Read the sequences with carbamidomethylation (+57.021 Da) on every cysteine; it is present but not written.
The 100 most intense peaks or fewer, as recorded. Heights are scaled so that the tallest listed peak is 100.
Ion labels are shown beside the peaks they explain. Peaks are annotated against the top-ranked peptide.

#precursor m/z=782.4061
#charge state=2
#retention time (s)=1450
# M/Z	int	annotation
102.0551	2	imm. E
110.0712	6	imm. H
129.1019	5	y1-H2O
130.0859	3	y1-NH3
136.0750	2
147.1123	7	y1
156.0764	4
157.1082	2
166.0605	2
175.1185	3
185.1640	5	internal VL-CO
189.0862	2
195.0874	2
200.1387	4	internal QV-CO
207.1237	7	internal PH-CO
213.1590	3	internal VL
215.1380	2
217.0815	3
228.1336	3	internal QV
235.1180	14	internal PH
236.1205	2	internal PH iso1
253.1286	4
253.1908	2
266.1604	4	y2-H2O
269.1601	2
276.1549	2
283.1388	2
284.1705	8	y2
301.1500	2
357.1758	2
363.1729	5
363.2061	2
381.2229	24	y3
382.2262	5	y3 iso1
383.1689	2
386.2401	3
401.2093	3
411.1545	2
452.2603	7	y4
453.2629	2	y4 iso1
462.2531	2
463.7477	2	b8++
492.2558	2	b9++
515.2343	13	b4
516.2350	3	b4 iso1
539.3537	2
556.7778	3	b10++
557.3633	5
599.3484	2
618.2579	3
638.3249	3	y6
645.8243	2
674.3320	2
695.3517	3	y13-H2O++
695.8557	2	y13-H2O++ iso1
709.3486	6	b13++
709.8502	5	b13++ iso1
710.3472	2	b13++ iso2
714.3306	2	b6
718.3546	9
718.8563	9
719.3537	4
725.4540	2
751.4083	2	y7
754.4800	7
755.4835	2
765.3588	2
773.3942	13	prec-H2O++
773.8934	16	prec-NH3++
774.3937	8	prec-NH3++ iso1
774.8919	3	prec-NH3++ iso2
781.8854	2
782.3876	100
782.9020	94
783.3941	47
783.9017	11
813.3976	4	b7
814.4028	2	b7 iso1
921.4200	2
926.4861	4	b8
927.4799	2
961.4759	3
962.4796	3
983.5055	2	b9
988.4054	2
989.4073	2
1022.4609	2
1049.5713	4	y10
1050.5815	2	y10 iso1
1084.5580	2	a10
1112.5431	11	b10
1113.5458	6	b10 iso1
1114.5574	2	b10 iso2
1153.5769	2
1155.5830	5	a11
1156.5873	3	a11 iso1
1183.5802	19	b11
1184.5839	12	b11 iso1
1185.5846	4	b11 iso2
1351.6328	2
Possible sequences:
1. RGWDAQVLGEAPHK (confidence 0.99)
Theoretical neutral mass: 1562.7954 Da
Precursor mass error: +1.5 ppm
Bond coverage: 9 of 13
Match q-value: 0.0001
Measured neutral mass: 1562.798 Da
Stretches of unproven order: R1-D4, A5-Q6

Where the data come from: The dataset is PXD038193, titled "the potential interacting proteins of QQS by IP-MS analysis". The sample under study is from Arabidopsis thaliana. Sample details: material: anthers; time: flower stage 12-15; genotype: wild type; extract: anti-FLAG immunoprecipitation. The enzyme used for digestion was trypsin. Fragment spectra were generated by HCD and measured on LTQ.